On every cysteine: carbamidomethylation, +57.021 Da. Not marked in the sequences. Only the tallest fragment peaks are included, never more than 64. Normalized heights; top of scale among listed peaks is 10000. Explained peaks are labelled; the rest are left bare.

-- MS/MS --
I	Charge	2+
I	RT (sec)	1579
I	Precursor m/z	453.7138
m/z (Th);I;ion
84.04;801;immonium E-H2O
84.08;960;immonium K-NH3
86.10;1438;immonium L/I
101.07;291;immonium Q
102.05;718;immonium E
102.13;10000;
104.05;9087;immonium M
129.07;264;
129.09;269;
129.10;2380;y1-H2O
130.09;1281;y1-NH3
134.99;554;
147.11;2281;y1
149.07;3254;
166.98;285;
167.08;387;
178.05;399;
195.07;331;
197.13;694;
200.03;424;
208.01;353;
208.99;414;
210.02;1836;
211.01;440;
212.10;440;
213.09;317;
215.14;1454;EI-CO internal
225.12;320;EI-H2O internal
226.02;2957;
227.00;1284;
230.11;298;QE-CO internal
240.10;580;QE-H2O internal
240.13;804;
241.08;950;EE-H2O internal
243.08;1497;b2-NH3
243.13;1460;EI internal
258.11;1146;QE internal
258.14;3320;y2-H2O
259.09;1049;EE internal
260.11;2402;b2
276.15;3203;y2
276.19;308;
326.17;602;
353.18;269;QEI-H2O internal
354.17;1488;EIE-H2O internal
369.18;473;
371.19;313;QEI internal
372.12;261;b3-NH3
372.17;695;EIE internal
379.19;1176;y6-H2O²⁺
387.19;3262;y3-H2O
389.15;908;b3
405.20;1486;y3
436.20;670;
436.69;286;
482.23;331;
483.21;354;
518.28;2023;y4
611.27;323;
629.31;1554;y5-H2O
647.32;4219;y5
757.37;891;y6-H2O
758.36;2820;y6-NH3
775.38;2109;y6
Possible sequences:
- MQEIEEK [99%]
Mods: none; Chemical formula: C37H63N9O15S; Monoisotopic mass: 905.4164 Da; Mass error: -3.7 ppm; Intensity explained: 68%; Bonds covered: 6 of 6; Measured neutral mass: 905.413 Da

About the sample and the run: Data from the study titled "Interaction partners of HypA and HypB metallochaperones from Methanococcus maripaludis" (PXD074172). Organism(s): Methanococcus maripaludis. Sample details: material: Strep-Tactin affinity-purified protein complexes. Proteolysis was carried out with trypsin. Analysis was carried out on Orbitrap Fusion Lumos.